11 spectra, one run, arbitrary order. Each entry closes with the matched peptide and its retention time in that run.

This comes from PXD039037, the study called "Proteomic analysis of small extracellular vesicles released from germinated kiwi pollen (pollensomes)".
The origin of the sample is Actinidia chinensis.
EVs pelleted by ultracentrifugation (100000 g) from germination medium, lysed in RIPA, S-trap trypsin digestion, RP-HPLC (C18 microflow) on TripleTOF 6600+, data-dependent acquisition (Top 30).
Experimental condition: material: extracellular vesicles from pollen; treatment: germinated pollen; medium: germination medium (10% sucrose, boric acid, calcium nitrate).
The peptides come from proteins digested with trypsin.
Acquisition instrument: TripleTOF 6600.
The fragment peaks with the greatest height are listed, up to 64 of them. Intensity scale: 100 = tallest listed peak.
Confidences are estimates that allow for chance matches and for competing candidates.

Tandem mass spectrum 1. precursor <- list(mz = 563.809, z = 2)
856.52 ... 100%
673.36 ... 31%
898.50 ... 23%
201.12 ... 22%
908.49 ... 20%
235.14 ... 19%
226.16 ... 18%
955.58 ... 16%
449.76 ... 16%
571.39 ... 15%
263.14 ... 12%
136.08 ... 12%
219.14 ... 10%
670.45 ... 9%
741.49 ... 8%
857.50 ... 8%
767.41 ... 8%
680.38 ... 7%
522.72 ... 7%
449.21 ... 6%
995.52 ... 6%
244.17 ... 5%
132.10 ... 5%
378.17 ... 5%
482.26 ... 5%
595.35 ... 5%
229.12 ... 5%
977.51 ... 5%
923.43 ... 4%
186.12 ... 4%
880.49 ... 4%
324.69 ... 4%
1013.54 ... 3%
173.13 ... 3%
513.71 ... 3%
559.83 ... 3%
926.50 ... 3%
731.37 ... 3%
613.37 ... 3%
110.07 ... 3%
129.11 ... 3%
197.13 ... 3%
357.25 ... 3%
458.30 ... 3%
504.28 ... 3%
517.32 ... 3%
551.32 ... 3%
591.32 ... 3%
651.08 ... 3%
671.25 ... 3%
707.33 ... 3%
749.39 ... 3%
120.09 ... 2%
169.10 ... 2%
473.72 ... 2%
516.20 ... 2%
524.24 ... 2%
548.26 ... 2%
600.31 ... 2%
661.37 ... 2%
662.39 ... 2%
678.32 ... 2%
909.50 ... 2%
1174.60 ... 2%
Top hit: DLPKPPPYSI
Certainty: confident, 99%
Fragment assignments: 673.36 = y6, 898.50 = y8, 201.12 = a2, 908.49 = b8, 449.76 = y8^2, 136.08 = Y immonium, 219.14 = y2, 680.38 = int. PKPPPY, 995.52 = b9, 132.10 = y1, 229.12 = b2, 977.51 = b9-18, 880.49 = y8-18, 324.69 = b6^2, 517.32 = int. PKPPP, 551.32 = b5
Retention time: 32.2 min

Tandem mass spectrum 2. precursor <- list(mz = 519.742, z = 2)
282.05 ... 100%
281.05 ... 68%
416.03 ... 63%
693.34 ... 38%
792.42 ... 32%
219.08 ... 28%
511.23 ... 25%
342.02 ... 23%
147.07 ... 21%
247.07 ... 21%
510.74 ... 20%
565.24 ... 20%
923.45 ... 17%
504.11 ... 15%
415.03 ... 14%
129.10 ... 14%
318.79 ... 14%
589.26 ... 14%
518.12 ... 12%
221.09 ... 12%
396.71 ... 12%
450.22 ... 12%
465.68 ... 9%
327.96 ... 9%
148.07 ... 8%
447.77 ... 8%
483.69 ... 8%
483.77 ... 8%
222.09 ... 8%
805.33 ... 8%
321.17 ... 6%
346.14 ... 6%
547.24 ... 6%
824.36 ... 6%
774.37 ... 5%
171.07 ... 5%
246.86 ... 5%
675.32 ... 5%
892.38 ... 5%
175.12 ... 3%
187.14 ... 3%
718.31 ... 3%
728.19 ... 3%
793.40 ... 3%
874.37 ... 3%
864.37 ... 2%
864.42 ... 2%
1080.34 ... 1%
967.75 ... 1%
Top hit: DMVKDESSK
Certainty: confident, 99%
Fragment assignments: 693.34 = y6, 792.42 = y7, 219.08 = a2, 511.23 = precursor-17^2, 247.07 = b2, 510.74 = precursor-18^2, 565.24 = y5, 923.45 = y8, 589.26 = b5, 396.71 = y7^2, 450.22 = y4, 805.33 = b7, 321.17 = y3, 346.14 = b3, 547.24 = y5-18, 675.32 = y6-18, 892.38 = b8, 718.31 = b6, 874.37 = b8-18
Retention time: 11.5 min

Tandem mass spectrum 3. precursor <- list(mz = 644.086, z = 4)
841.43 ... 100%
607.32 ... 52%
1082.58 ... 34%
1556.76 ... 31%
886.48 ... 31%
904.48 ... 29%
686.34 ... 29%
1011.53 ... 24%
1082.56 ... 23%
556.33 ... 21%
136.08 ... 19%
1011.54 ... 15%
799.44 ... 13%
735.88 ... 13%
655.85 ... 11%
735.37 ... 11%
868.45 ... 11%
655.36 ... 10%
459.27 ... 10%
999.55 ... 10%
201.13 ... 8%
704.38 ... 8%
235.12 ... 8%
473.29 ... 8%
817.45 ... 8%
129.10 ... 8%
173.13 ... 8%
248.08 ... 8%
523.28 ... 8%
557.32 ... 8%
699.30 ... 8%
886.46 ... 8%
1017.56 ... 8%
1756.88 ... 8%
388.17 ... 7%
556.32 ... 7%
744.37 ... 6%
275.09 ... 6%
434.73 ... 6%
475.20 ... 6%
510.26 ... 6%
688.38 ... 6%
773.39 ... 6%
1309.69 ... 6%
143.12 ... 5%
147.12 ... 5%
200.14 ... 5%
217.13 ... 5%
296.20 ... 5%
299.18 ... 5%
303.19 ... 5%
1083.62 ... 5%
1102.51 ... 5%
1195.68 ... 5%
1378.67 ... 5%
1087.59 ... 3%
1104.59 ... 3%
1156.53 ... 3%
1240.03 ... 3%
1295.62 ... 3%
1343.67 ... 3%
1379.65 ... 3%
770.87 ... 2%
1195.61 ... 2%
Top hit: ESKPVYLSISC[Carbamidomethyl]NLAGIPHPTFSR
Certainty: confident, 99%
Fragment assignments: 841.43 = y7, 607.32 = y5, 1082.58 = y10, 1556.76 = y14, 904.48 = b8, 686.34 = b6-18, 1011.53 = y9, 136.08 = Y immonium, 799.44 = b7-18, 735.37 = y13^2, 999.55 = b9-18, 201.13 = int. LS, 235.12 = int. PH, 817.45 = b7, 173.13 = int. LS-28, 523.28 = b5-18, 886.46 = b8-18, 1017.56 = b9, 1756.88 = y16, 744.37 = y6, 475.20 = int. ISC[Carbamidomethyl]N, 510.26 = y4, 773.39 = b14-17^2, 1309.69 = y12, 1378.67 = b12, 1104.59 = b10
Retention time: 35.8 min

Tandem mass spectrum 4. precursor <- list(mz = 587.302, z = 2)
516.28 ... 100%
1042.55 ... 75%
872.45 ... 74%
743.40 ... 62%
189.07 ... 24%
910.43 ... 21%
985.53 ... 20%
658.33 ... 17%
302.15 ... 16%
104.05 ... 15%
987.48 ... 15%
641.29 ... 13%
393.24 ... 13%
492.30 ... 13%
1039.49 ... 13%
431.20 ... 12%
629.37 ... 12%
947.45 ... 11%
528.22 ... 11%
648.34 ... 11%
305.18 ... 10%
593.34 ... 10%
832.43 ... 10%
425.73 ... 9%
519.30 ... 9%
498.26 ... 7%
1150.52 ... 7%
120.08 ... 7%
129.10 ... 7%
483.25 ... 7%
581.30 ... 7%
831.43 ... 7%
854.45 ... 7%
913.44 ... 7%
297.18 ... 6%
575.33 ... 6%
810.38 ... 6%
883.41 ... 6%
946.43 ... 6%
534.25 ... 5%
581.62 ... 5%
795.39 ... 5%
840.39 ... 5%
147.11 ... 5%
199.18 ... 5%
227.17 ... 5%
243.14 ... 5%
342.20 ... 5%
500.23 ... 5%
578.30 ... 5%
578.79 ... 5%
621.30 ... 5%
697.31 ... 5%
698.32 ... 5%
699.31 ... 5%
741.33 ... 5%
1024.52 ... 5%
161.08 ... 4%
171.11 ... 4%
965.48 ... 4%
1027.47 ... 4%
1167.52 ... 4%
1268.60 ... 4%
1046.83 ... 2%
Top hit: MGLENLPNGTK
Certainty: confident, 99%
Fragment assignments: 516.28 = y5, 1042.55 = y10, 872.45 = y8, 743.40 = y7, 189.07 = b2, 985.53 = y9, 658.33 = b6, 302.15 = b3, 104.05 = M immonium, 641.29 = b6-17, 431.20 = b4, 629.37 = y6, 528.22 = b5-17, 305.18 = y3, 498.26 = y5-18, 129.10 = y1-18, 854.45 = y8-18, 147.11 = y1, 578.30 = precursor-18^2, 578.79 = precursor-17^2, 1024.52 = y10-18, 161.08 = a2, 171.11 = int. GL, 1027.47 = b10
Looks chimeric with: RVHVTQEDFEMAVAK, charge 3, m/z 587.30; its peaks: 393.24 = b3, 492.30 = b4, 519.30 = y5, 648.34 = y6, 910.43 = y8, 965.48 = b8
Retention time: 25.9 min

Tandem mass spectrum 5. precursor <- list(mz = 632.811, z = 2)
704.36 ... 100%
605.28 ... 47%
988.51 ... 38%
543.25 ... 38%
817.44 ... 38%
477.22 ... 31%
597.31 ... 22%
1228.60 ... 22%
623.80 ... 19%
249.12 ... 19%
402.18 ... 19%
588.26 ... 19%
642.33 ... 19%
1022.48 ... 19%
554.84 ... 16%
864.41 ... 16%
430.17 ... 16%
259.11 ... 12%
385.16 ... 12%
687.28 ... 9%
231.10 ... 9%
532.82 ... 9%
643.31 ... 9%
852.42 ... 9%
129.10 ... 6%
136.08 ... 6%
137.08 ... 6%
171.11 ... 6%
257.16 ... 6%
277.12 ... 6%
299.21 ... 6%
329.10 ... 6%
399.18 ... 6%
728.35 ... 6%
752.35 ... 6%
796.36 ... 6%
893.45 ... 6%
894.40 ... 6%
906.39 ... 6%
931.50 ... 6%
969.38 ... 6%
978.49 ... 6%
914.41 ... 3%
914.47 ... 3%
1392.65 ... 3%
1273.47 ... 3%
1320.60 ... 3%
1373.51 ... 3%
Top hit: EFGNIVQTNDK
Certainty: confident, 99%
Fragment assignments: 704.36 = y6, 605.28 = y5, 988.51 = y9, 543.25 = b5-18, 817.44 = y7, 477.22 = y4, 623.80 = precursor-18^2, 249.12 = a2, 588.26 = y5-17, 642.33 = b6-18, 430.17 = b4-18, 259.11 = b2-18, 643.31 = b6-17, 129.10 = y1-18, 277.12 = b2, 914.47 = y8-17
Retention time: 24.5 min

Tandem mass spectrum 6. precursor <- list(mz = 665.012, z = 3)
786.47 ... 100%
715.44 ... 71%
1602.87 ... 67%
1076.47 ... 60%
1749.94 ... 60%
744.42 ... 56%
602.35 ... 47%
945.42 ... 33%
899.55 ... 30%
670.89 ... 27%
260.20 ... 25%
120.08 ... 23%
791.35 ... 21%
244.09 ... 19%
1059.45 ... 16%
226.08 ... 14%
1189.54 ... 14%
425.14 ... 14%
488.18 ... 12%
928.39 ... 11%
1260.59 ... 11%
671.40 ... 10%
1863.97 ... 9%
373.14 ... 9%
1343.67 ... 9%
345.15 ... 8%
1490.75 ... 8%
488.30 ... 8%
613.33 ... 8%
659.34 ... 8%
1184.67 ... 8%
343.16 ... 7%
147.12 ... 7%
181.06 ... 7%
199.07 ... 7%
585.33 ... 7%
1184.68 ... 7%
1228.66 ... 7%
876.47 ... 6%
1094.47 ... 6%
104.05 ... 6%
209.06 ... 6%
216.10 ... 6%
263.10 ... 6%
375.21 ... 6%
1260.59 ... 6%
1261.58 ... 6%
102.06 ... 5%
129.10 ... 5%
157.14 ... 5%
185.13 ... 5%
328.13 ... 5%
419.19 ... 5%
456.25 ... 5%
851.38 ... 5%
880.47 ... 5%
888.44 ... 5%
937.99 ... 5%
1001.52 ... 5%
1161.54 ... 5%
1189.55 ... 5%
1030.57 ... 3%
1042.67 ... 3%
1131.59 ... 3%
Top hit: ENFDFRPGMIAINLDLK
Certainty: confident, 99%
Fragment assignments: 786.47 = y7, 715.44 = y6, 1602.87 = y14, 1076.47 = b9-18, 1749.94 = y15, 744.42 = y13^2, 602.35 = y5, 945.42 = b8-18, 899.55 = y8, 670.89 = y12^2, 260.20 = y2, 120.08 = F immonium, 791.35 = b6-18, 244.09 = b2, 226.08 = b2-18, 1189.54 = b10-18, 488.18 = b4-18, 1863.97 = y16, 373.14 = b3-18, 488.30 = y4, 659.34 = precursor-17^3, 1184.67 = y11, 343.16 = int. NLD, 147.12 = y1, 585.33 = y5-17, 1094.47 = b9, 104.05 = M immonium, 216.10 = a2, 1260.59 = b11-18, 1261.58 = b11-17, 129.10 = y1-18, 185.13 = int. IA, 456.25 = int. INLD
Retention time: 40.9 min

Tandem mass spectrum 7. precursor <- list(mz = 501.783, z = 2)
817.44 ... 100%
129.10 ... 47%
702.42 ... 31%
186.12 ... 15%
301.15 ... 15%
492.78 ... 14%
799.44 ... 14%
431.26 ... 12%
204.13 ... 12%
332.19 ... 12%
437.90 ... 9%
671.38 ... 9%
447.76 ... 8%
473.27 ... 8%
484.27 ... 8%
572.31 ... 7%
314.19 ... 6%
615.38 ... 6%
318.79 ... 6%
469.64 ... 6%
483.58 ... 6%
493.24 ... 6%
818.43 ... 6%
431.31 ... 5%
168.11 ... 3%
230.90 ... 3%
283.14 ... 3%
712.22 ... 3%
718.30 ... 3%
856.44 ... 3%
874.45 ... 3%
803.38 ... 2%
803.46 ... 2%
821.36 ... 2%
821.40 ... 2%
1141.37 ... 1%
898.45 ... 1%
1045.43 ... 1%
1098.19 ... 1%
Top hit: GKDSLAVQGK
Certainty: confident, 99%
Fragment assignments: 817.44 = y8, 129.10 = y1-18, 702.42 = y7, 186.12 = b2, 301.15 = b3, 492.78 = precursor-18^2, 799.44 = b8, 431.26 = y4, 204.13 = y2, 332.19 = y3, 671.38 = b7, 473.27 = y9^2, 572.31 = b6, 615.38 = y6, 168.11 = b2-18, 283.14 = b3-18, 856.44 = b9
Retention time: 13.5 min

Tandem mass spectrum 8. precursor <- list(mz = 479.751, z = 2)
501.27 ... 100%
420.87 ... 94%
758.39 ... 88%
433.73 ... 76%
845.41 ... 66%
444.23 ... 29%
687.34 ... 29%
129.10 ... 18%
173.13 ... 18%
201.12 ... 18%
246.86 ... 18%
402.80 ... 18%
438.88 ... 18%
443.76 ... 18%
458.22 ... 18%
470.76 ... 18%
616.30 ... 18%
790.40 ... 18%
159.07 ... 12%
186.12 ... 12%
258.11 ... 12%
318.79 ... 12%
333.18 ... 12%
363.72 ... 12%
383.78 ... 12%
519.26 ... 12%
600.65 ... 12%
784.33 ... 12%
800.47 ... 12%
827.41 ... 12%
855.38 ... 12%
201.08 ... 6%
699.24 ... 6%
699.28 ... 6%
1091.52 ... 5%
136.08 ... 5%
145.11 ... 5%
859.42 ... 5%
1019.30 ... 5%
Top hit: ISAADPAGTR
Certainty: confident, 99%
Fragment assignments: 501.27 = y5, 758.39 = y8, 845.41 = y9, 687.34 = y7, 173.13 = a2, 201.12 = b2, 458.22 = b5, 616.30 = y6, 159.07 = int. SA, 333.18 = y3, 827.41 = y9-18
Retention time: 16.4 min

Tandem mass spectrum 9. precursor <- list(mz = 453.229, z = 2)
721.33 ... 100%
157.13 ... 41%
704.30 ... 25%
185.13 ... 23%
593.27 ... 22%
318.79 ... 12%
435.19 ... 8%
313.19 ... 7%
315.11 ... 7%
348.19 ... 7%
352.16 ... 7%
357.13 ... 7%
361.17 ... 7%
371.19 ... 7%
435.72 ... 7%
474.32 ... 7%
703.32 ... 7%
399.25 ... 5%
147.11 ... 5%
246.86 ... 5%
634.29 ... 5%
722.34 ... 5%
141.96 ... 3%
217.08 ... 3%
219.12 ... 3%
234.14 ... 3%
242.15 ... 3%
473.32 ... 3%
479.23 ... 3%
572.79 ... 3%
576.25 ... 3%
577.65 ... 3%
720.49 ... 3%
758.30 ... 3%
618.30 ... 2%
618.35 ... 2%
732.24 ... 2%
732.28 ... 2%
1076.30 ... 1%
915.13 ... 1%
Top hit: AIQNMNSK
Certainty: confident, 99%
Fragment assignments: 721.33 = y6, 157.13 = a2, 704.30 = y6-17, 185.13 = b2, 593.27 = y5, 313.19 = b3, 348.19 = y3, 352.16 = y6-18^2, 361.17 = y6^2, 703.32 = y6-18, 147.11 = y1, 234.14 = y2, 479.23 = y4, 576.25 = y5-17
Retention time: 13.1 min

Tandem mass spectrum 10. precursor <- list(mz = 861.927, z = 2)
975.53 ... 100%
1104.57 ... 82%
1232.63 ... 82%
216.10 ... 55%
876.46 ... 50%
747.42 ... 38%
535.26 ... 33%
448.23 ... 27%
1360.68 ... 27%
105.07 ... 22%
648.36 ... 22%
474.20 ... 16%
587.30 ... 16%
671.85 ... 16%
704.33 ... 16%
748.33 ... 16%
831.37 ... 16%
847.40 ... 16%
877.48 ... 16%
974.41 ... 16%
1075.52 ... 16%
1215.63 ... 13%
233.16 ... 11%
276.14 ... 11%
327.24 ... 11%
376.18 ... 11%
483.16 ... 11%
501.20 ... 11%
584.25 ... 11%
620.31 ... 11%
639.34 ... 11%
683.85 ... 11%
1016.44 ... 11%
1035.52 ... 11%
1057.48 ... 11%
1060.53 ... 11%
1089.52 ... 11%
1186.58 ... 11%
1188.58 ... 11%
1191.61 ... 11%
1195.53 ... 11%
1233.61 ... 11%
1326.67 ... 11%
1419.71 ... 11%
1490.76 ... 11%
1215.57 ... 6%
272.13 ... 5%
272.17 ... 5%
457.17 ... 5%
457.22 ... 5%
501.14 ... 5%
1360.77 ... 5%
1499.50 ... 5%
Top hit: SQFQQEVEVLSC[Carbamidomethyl]IR
Certainty: confident, 99%
Fragment assignments: 975.53 = y8, 1104.57 = y9, 1232.63 = y10, 216.10 = b2, 876.46 = y7, 747.42 = y6, 535.26 = y4, 448.23 = y3, 1360.68 = y11, 648.36 = y5, 474.20 = b4-17, 671.85 = y11-18^2, 748.33 = b6, 847.40 = b7, 1075.52 = b9, 1057.48 = b9-18, 1188.58 = b10, 1490.76 = y12-17
Retention time: 36.9 min

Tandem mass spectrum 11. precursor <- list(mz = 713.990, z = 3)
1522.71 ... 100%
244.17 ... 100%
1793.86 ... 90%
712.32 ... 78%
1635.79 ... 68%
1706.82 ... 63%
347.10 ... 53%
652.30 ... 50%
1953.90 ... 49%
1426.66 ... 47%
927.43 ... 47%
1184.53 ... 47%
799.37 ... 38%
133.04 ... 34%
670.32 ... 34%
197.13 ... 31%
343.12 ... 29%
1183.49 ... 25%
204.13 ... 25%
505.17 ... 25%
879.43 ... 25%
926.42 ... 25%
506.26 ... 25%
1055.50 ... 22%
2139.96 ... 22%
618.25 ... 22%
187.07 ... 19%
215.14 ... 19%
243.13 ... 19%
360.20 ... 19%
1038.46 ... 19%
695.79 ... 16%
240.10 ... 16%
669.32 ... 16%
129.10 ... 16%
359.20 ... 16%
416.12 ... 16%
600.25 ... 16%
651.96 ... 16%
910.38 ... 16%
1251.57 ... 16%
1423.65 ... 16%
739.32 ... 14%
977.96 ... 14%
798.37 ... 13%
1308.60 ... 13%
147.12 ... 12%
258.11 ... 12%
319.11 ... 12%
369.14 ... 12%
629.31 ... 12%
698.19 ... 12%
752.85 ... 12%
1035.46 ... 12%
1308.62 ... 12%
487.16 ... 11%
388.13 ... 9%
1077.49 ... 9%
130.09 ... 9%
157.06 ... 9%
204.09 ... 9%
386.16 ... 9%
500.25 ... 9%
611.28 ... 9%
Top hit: ADC[Carbamidomethyl]SALVDGSSC[Carbamidomethyl]DKLDEIGK
Certainty: confident, 99%
Fragment assignments: 1522.71 = y14, 1793.86 = y17, 712.32 = y13^2, 1635.79 = y15, 1706.82 = y16, 347.10 = b3, 1953.90 = y18, 133.04 = C(cam) immonium, 204.13 = y2, 505.17 = b5, 2139.96 = precursor, 618.25 = b6, 187.07 = b2, 215.14 = int. EI-28, 243.13 = int. EI, 416.12 = b4-18, 600.25 = b6-18, 1251.57 = y11, 1423.65 = y13, 147.12 = y1, 319.11 = a3, 752.85 = y14-18^2, 1308.62 = y12, 487.16 = b5-18, 130.09 = y1-17
Retention time: 26.7 min